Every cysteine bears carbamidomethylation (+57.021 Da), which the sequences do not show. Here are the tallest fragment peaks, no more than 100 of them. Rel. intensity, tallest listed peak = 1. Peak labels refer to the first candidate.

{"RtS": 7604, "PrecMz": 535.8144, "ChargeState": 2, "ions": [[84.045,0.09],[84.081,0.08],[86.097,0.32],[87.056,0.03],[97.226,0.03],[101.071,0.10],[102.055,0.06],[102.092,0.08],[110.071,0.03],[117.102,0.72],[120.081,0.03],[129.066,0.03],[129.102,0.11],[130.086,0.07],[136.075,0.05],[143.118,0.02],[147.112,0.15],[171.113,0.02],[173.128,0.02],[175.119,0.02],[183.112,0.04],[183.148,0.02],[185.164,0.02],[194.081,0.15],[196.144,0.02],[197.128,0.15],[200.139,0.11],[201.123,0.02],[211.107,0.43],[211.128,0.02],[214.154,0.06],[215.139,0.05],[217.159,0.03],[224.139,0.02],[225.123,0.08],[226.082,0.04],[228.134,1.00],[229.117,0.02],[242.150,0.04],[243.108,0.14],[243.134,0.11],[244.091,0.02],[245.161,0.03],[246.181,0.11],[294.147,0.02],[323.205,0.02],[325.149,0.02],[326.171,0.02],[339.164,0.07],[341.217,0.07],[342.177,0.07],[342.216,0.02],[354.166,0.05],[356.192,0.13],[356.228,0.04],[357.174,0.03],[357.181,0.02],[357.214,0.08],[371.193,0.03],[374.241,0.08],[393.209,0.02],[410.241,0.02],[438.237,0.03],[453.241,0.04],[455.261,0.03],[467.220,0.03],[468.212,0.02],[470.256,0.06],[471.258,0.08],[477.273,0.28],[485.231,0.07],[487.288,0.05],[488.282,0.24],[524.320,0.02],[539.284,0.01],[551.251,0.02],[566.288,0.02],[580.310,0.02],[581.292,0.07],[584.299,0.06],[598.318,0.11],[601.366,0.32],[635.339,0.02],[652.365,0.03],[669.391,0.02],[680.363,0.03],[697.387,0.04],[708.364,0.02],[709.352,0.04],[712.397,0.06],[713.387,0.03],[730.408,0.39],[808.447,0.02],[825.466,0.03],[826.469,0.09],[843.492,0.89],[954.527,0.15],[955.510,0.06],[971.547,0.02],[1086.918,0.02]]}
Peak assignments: 84.045: immonium E-18, 84.081: immonium K-17, 86.097: immonium L/I, 87.056: immonium N, 101.071: immonium Q, 102.055: immonium E, 129.102: y1-18, 130.086: y1-17, 147.112: y1, 200.139: a2, 211.107: b2-17, 214.154: int. QL-28, 215.139: int. LE-28, 225.123: int. LE-18, 228.134: b2, 242.150: int. QL, 243.108: int. NQ, 243.134: int. LE, 246.181: y2, 323.205: b3-18, 339.164: int. ELN-18, 341.217: b3, 342.177: int. NQV, 356.192: int. LNQ, 356.228: y3-18, 357.174: int. ELN, 357.214: y3-17, 371.193: int. QLE, 374.241: y3, 455.261: int. LNQV, 470.256: b4, 471.258: y4-17, 477.273: y8-18^2, 485.231: int. ELNQ, 488.282: y4, 601.366: y5, 669.391: a6, 680.363: b6-17, 697.387: b6, 712.397: y6-18, 713.387: y6-17, 730.408: y6, 826.469: y7-17, 843.492: y7, 954.527: y8-17, 971.547: y8
Candidate sequences:
1. VQLELNQVK (prob. 0.99)
PTMs: none | Chemical formula: C47H83N13O15 | Monoisotopic mass: 1069.6132 Da | Precursor mass error: +1.0 ppm | Matched intensity: 72% | Bond coverage: 8 of 8 | Neutral mass: 1069.614 Da

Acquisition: The sample analysed here came from Danio rerio. Sample details: material: whole brain homogenate. The protease used was trypsin. MS used: Q Exactive.